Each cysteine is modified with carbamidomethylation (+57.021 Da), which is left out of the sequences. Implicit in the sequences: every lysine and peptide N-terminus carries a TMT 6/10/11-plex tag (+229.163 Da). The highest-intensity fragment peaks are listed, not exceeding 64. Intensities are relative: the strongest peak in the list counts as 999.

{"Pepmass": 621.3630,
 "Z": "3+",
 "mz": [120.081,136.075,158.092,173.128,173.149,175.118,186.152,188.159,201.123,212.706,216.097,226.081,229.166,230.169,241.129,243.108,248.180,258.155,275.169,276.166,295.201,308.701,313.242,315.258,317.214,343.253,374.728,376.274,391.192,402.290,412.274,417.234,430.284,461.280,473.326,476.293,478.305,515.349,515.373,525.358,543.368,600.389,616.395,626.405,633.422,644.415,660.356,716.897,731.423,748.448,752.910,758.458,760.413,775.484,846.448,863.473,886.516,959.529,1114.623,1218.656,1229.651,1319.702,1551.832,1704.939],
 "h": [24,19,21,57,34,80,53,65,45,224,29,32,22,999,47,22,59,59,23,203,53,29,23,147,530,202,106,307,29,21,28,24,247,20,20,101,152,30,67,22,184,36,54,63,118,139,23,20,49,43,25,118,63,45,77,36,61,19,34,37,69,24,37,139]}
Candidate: LSLTNQLDDTRK
How sure: 99%
Elemental formula: C74[13C]8H142N20[15N]2O26; Monoisotopic mass: 1861.0675 Da; Error: -0.2 ppm; Backbone bonds with an ion: 10 of 11
Explained peaks:
- internal-SL-CO, 173.128
- internal-SL, 201.123
- internal-TN, 216.097
- cleaved tag, 230.169
- internal-NQ, 243.108
- internal-TR, 258.155
- y3-NH3(2+), 308.701
- a1, 315.258
- y3(2+), 317.214
- b1, 343.253
- y4(2+), 374.728
- y1, 376.274
- a2, 402.290
- b2-H2O, 412.274
- b2, 430.284
- y2-NH3, 515.349
- a3, 515.373
- b3-H2O, 525.358
- b3, 543.368
- y3-NH3, 616.395
- b4-H2O, 626.405
- y3, 633.422
- b4, 644.415
- y9(2+), 660.356
- y10(2+), 716.897
- y4-NH3, 731.423
- y4, 748.448
- b5, 758.458
- y11(2+), 760.413
- y5-NH3, 846.448
- y5, 863.473
- b6, 886.516
- y6-NH3, 959.529
- b8, 1114.623
- y8, 1218.656
- b9, 1229.651
- y9, 1319.702

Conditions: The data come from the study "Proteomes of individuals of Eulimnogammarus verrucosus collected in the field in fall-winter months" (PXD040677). Sample details: organism: Eulimnogammarus verrucosus; material: whole body; setting: lake littoral, field collected. The proteins were cleaved with trypsin. Measured on Q Exactive HF. The peak lists were processed by MaxQuant, which moves fragments of known charge to their 1+ m/z.